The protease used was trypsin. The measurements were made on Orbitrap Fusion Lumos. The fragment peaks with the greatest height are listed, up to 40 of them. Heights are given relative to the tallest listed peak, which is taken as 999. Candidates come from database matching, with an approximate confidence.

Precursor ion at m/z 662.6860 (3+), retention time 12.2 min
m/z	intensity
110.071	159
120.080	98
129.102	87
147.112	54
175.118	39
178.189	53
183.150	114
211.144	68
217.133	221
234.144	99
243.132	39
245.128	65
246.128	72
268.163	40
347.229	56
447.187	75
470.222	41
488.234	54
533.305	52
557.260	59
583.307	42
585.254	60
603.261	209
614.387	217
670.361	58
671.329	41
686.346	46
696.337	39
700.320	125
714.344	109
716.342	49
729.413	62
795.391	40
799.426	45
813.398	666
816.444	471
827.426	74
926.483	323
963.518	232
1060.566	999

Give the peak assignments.
y_1 +K = 147.112 | y_2 +S = 234.144 | y_3 +I = 347.229 | y_6 +GPI = 614.387 | y_7 +D = 729.413 | y_8 +S = 816.444 | y_9 +F = 963.518 | y_10 +P = 1060.566 | b_4 = 488.234 | b_5 +D = 603.261 | b_6 +P = 700.320 | b_7 +I = 813.398 | b_8 +I = 926.483 | y_1-18 = 129.102 | b_4-18 = 470.222 | b_5-18 = 585.254 | b_7-18 = 795.391 | PI-28 internal = 183.150 | PI internal = 211.144 | PF-28 internal = 217.133 | PF internal = 245.128 | GPI internal = 268.163 | PFSD internal = 447.187 | imm(F) = 120.080

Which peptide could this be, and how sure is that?
TKEEDPIIPFSDGPIISK
Estimated confidence: firm, 99%

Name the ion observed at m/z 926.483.
The identity of the m/z 926.483 peak is b_8: the first 8 residues (TKEEDPII), charge 1+.

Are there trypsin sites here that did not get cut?
The number of missed sites is 1: after K2.

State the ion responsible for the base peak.
m/z 1060.566 represents y_10, namely the last 10 residues (PFSDGPIISK), charge 1+.